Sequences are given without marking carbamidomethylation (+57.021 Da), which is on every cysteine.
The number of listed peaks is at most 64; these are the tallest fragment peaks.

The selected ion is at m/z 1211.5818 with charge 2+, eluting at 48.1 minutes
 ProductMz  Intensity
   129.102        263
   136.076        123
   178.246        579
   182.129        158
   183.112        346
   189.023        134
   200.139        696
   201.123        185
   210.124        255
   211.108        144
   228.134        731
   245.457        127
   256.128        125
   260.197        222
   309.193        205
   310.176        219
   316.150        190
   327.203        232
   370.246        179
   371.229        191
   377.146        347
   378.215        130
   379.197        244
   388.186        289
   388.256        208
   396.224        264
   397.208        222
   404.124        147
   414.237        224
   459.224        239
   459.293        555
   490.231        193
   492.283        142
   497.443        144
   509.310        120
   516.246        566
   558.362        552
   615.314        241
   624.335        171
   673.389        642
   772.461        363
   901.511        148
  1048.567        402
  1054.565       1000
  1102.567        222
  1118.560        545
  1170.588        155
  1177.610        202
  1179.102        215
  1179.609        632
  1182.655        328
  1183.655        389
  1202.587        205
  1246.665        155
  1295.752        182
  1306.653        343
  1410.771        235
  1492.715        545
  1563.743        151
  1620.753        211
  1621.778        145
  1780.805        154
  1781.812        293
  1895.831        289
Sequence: QVVSIDCGAGEEEFEVDVAQLK
Estimated confidence: almost certain, 99%
Other contenders: none in contention
Modifications: only the fixed ones
Theoretical neutral mass: 2421.1370 Da
Mass error: +5.0 ppm
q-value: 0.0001
Order not fixed by the main ion series: Q1-V2, C7-G8, G10-E11, F14-E15, L21-K22
Matched peaks:
m/z 129.102: y1-H2O
m/z 183.112: internal SI-H2O
m/z 200.139: a2
m/z 201.123: internal SI
m/z 210.124: b2-H2O
m/z 211.108: b2-NH3
m/z 228.134: b2
m/z 260.197: y2
m/z 309.193: b3-H2O
m/z 310.176: b3-NH3
m/z 316.150: internal SID
m/z 327.203: b3
m/z 370.246: y3-H2O
m/z 371.229: y3-NH3
m/z 388.256: y3
m/z 396.224: b4-H2O
m/z 397.208: b4-NH3
m/z 404.124: internal DCGA
m/z 414.237: b4
m/z 459.293: y4
m/z 509.310: b5-H2O
m/z 558.362: y5
m/z 624.335: b6-H2O
m/z 673.389: y6
m/z 772.461: y7
m/z 1048.567: y9
m/z 1177.610: y10
m/z 1306.653: y11
m/z 1492.715: y13
m/z 1563.743: y14
m/z 1780.805: y16
m/z 1781.812: y16+i
m/z 1895.831: y17

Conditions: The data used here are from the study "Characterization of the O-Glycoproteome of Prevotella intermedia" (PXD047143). Sample source (organism): Prevotella intermedia ATCC 25611 = DSM 20706. Sample conditions: strain: ATCC 25611. Digestion was done with trypsin. Note that the instrument was Orbitrap Fusion Lumos.